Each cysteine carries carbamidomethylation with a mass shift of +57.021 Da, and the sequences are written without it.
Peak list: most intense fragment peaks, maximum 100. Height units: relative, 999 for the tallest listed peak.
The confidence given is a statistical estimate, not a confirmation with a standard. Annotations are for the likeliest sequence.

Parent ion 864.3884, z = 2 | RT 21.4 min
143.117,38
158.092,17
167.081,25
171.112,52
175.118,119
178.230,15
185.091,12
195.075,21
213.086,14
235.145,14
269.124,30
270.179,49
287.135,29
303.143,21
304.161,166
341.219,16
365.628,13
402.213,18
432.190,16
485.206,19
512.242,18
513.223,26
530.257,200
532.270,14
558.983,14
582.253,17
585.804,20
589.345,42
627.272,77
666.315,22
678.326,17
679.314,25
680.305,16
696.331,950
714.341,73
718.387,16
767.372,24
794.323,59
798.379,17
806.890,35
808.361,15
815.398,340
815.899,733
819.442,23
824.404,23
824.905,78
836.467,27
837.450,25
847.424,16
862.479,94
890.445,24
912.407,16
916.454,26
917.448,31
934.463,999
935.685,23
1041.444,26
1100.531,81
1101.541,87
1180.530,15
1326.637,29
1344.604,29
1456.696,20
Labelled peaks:
b8	934.463
y6-H3PO4	696.331
precursor-H3PO4 2+	815.398
y4	530.257
y2	304.161
y1	175.118
b10-H3PO4 13C	1101.541
b10-H3PO4	1100.531
y6	794.323
b2	171.112
b3	270.179
b5	589.345
a2	143.117
b8-NH3	917.448
y2-NH3	287.135
b12-H3PO4	1326.637
b8-H2O	916.454
y4-NH3	513.223
y9-H3PO4	1041.444
b7	819.442
y4-H2O	512.242
y1-NH3	158.092
y8-H3PO4	912.407
b6	718.387
int. DP	213.086
int. DP-CO	185.091
Best hit: AVVYRETDPS[Phospho]PEER
Match probability: 99%
Modified residues: phosphorylation on S10; Theoretical neutral mass: 1726.7563 Da; Explained intensity: 67%; Bond coverage: 9 of 13; Protein: Band 4.1-like protein 1 (Epb41l1, Q9Z2H5); Protein positions: 859-872; Measured neutral mass: 1726.762 Da; Residues whose order the peaks leave open: A1-V2, Y4-R5, P9-S10, P11-E12

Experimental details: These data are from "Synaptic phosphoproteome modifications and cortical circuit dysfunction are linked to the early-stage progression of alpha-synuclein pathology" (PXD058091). Sample species: Mus musculus. Experimental condition: strain: C57; material: sensorimotor cortex homogenate; treatment: monomeric alpha-synuclein (control); time: 3 months post-injection; extract: phosphopeptide enrichment (PolyMAC). Digestion of the proteins employed trypsin. Recorded with HCD fragmentation (instrument: Orbitrap Fusion Lumos).